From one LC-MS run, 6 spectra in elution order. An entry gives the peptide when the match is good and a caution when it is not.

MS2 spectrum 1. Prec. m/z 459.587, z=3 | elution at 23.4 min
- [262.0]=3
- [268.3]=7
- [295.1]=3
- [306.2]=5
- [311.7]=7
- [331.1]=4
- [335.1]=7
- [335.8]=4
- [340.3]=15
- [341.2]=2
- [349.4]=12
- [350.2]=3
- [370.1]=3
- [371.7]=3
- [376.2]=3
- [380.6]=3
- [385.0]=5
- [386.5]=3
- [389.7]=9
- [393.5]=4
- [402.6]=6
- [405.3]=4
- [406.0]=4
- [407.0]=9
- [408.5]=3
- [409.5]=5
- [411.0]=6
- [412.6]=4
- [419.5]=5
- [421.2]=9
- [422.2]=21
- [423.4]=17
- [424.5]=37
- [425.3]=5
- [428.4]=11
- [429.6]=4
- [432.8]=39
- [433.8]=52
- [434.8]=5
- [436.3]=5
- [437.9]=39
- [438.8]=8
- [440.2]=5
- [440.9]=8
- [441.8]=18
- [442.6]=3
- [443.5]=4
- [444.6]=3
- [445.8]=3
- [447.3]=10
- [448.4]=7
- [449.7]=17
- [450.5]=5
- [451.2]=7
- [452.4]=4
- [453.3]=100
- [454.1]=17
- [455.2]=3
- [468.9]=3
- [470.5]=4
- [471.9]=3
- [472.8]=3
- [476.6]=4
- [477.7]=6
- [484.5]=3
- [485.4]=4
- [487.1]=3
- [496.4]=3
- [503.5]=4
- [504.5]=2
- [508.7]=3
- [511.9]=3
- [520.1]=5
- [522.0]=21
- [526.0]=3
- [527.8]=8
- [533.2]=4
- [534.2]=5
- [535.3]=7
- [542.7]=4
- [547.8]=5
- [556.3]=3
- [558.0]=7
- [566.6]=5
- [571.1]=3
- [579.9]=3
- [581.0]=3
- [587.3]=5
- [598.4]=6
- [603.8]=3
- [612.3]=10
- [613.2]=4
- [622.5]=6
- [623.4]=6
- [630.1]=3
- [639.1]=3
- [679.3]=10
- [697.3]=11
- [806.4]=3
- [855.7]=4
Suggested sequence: LKEVGAVGSIC(+57.02)SR isolated at M+1
Confidence: 0.99
Calculated mass: 1374.7289 Da
Protein match: Sugar-binding transcriptional regulator (B2M23_00930, A0AAC9W1T3)
Position in protein: 232-244
Protein's organism: Eubacterium limosum
Order not fixed by the main ion series: L1-A6, G8-S9, C11-R13
Annotation:
mz,ion
422.2,y3
340.3,y6^2 or b7-H2O^2
349.4,b7^2
697.3,b7
679.3,y6
389.7,y7^2
421.2,b9^2
535.3,y4
598.4,b6

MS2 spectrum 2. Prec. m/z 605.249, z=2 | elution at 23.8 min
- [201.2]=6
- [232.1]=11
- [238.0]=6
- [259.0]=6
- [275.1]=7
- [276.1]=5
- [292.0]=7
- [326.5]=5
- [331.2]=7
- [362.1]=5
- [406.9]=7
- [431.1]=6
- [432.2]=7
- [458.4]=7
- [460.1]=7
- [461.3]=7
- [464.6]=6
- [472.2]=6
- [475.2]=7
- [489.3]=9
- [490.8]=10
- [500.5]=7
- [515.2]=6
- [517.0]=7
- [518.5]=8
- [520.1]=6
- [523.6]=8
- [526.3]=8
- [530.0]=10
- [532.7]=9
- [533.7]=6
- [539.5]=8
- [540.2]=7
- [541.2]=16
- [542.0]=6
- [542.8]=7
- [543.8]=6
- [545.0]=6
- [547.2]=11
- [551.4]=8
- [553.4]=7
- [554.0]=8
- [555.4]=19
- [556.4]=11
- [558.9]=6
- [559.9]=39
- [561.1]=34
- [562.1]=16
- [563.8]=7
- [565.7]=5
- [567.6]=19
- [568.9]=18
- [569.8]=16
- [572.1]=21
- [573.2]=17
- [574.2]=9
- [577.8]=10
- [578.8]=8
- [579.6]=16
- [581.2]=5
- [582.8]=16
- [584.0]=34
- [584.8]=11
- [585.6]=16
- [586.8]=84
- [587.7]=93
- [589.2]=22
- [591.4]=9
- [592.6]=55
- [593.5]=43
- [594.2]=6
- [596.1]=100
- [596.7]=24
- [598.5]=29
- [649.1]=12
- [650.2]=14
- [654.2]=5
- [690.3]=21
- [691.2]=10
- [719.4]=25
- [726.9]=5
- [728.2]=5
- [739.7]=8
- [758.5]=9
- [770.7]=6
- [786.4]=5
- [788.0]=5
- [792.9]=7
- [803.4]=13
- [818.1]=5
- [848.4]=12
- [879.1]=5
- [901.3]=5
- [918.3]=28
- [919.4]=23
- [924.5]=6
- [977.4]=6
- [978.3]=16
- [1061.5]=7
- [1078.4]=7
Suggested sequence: MC(+57.02)DLEEAQ(+0.98)GR
Confidence: 0.95
Calculated mass: 1208.4802 Da
Order not fixed by the main ion series: A7-Q8, G9-R10
Annotation:
mz,ion
596.1,parent-H2O^2
918.3,y8
690.3,y6
978.3,b8
803.4,y7
649.1,b5
232.1,y2
691.2,y6 M+1
432.2,y4
292.0,b2
406.9,b3
1078.4,y9
520.1,b4

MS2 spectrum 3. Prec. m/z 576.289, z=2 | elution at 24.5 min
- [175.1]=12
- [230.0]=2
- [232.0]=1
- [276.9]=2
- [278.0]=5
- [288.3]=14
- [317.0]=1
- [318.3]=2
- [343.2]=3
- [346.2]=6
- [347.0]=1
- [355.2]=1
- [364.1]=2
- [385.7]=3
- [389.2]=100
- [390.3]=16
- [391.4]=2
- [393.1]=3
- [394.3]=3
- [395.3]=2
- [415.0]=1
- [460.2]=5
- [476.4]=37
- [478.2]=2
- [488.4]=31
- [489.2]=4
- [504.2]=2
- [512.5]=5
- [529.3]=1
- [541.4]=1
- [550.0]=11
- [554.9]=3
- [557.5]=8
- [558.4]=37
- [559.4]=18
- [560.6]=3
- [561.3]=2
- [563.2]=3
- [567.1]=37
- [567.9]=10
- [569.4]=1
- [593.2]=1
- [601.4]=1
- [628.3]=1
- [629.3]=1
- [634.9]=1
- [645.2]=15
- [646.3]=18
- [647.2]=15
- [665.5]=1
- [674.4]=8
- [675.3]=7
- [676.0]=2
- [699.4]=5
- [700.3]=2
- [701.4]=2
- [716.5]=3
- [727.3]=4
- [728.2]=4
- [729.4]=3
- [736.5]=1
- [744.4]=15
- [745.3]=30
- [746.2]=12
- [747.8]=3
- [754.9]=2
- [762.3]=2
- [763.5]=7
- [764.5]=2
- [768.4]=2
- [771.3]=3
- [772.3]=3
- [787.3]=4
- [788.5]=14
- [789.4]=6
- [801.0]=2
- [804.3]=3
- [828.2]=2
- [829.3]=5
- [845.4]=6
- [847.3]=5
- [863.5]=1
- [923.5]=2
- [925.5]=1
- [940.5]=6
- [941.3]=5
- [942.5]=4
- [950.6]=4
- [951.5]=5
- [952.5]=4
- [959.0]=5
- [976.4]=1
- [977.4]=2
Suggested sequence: EAYNN(+0.98)AVTIR
Confidence: 0.99
Calculated mass: 1150.5619 Da
Order not fixed by the main ion series: E1-A2
Annotation:
mz,ion
389.2,y3
476.4,y8^2
567.1,parent-H2O^2
488.4,y4
745.3,b7-H2O
646.3,b6-H2O
559.4,y5
390.3,y3 M+1
288.3,y2
788.5,y7
746.2,b7-H2O M+1
175.1,y1
674.4,y6
789.4,y7 M+1
346.2,b3-H2O
951.5,y8
460.2,b4-H2O
489.2,y4 M+1
364.1,b3

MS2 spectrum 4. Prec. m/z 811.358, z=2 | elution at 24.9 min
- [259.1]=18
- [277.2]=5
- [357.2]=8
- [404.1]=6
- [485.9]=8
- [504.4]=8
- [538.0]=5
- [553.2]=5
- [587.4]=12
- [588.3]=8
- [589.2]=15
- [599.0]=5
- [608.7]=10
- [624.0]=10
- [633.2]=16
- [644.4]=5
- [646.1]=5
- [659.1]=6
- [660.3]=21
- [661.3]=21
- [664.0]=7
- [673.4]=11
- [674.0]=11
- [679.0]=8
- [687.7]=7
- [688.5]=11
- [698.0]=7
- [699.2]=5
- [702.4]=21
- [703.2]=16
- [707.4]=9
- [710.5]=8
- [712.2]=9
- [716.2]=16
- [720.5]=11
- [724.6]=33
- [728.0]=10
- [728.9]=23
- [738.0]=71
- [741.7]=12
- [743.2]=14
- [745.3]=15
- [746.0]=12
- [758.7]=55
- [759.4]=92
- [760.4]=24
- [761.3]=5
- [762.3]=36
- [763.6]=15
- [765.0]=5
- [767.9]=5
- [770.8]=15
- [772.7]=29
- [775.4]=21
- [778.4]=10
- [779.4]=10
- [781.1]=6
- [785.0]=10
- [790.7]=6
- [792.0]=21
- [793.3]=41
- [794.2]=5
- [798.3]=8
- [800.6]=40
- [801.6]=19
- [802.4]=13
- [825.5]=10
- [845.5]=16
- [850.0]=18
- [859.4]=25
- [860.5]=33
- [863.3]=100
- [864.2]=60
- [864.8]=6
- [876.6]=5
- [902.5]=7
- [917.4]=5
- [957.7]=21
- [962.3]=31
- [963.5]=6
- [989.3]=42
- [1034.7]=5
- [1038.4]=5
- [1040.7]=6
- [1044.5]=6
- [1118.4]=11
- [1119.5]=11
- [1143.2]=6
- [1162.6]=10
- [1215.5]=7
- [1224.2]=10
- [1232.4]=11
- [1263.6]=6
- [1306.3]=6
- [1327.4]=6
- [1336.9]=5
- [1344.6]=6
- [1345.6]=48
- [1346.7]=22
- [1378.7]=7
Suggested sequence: DKN(+0.98)TEAVTEENIEE
Confidence: 0.95
Calculated mass: 1620.7003 Da
Order not fixed by the main ion series: D1-K2
Annotation:
mz,ion
863.3,y7
759.4,b7
738.0,b13^2
864.2,y7 M+1
1345.6,b12
989.3,b9
762.3,y6
860.5,b8
962.3,y8
760.4,b7 M+1
1346.7,b12 M+1
660.3,b6
259.1,y2-H2O
633.2,y5
589.2,b5
1118.4,b10
1232.4,b11
1162.6,y10
504.4,y4
1215.5,b11-NH3
1378.7,y12
1327.4,b12-H2O
1263.6,y11
277.2,y2

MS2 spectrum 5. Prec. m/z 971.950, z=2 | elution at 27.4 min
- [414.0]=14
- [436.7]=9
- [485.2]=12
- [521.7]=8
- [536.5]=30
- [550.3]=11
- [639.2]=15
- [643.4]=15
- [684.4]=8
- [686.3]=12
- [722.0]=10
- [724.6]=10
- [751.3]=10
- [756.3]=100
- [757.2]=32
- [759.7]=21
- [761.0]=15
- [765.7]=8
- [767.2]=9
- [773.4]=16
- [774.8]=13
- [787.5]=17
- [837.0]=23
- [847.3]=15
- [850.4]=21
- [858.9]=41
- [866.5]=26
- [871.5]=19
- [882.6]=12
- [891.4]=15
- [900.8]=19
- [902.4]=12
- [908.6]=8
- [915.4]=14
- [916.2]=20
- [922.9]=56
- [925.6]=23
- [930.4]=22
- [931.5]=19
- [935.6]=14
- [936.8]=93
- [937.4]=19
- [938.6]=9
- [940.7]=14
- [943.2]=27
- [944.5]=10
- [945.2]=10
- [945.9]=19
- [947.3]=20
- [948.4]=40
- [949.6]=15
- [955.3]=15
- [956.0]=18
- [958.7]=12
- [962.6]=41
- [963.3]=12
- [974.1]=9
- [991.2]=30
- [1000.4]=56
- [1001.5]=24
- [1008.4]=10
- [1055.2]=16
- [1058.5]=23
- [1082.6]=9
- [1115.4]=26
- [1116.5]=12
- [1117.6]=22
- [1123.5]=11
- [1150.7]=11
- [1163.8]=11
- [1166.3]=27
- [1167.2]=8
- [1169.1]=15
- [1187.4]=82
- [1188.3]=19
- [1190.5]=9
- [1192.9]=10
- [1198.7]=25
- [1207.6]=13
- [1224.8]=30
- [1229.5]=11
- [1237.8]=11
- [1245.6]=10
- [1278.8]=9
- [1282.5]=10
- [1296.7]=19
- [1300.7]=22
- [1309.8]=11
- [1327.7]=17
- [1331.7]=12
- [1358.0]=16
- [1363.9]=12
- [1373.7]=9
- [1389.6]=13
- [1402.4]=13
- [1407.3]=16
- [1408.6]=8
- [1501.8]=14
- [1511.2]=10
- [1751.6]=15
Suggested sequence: NLWQTGKDEN(+0.98)GYPTYR
Confidence: 0.65
Annotation:
mz,ion
756.3,y6
1187.4,b10
1000.4,y8
962.6,parent-H2O^2
757.2,y6 M+1
536.5,y4 or b9^2
1115.4,y9
1001.5,y8 M+1
1300.7,y11
1188.3,b10 M+1
871.5,y7
643.4,b5
414.0,b3
1389.6,b12-H2O
1116.5,y9 M+1
1282.5,y11-H2O
765.7,y13^2

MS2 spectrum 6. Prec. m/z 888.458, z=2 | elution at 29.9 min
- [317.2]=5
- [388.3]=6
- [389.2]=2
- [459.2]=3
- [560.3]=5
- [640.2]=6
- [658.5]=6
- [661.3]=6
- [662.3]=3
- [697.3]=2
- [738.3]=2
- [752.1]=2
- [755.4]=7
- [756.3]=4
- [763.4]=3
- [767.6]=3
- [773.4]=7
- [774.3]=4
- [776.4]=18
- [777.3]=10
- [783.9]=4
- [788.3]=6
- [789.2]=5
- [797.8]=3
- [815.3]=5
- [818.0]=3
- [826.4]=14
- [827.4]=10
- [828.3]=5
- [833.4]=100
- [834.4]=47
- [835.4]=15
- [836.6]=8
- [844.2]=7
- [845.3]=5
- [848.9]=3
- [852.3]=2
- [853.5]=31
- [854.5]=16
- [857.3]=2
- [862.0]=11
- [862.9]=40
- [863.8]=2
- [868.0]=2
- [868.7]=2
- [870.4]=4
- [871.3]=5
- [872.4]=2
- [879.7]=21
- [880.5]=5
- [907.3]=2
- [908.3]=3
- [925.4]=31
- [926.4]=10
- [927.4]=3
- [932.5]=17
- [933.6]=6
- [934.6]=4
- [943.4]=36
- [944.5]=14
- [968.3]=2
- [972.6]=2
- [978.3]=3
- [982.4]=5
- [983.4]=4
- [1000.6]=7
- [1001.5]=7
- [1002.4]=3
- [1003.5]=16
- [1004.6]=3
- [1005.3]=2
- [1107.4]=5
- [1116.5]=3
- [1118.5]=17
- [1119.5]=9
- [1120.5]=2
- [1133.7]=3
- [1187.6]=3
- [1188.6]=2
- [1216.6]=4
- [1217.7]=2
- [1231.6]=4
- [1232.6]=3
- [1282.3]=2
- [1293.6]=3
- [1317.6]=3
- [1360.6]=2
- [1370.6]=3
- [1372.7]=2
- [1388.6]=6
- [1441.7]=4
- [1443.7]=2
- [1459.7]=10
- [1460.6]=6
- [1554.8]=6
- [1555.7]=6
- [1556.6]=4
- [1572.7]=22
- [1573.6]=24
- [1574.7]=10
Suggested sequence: SITDQLDAVGN(+0.98)TTAAIGK
Confidence: 0.95
Calculated mass: 1774.8949 Da
Order not fixed by the main ion series: S1-I2, T3-Q5, G17-K18
Annotation:
mz,ion
833.4,y9
834.4,y9 M+1
943.4,b9
925.4,b9-H2O
1573.6,b16 M+1
1572.7,b16
879.7,parent-H2O^2
776.4,y8
932.5,y10
1118.5,y12
1003.5,y11
826.4,b8-H2O
944.5,b9 M+1
926.4,b9-H2O M+1
777.3,y8 M+1
1459.7,b15
827.4,b8-H2O M+1
1119.5,y12 M+1
1000.6,b10
773.4,b7
1388.6,b14
661.3,y7
388.3,y4
1460.6,b15 M+1
1554.8,b16-H2O
640.2,b6-H2O
788.3,y16^2
933.6,y10 M+1
317.2,y3
560.3,y6
982.4,b10-H2O
1216.6,b12
774.3,b7 M+1
1231.6,y13
1441.7,b15-H2O
1232.6,y13 M+1
662.3,y7 M+1
1370.6,b14-H2O
459.2,y5
1004.6,y11 M+1
1317.6,b13
1360.6,a14
1217.7,b12 M+1

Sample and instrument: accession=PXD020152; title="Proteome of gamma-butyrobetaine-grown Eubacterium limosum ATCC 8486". The sample analysed here came from Eubacterium limosum. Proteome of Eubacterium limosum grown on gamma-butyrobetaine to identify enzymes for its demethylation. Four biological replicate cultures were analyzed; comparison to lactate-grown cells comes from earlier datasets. Cells lysed (RIPA, urea/thiourea), TCA precipitated, reduced, alkylated, trypsin digested; online 2D LC (high-pH C18 in 8 fractions, then low-pH C18) on Orbitrap Fusion, data-dependent MS/MS. The sample: strain: ATCC 8486; genome: CP019962.1; material: cells; treatment: gamma-butyrobetaine as growth substrate; dose: 50 mM; medium: defined anaerobic low salt medium. Protease used: trypsin. Acquisition was done on Orbitrap Fusion. Expect fragment mass errors of up to 0.5 m/z.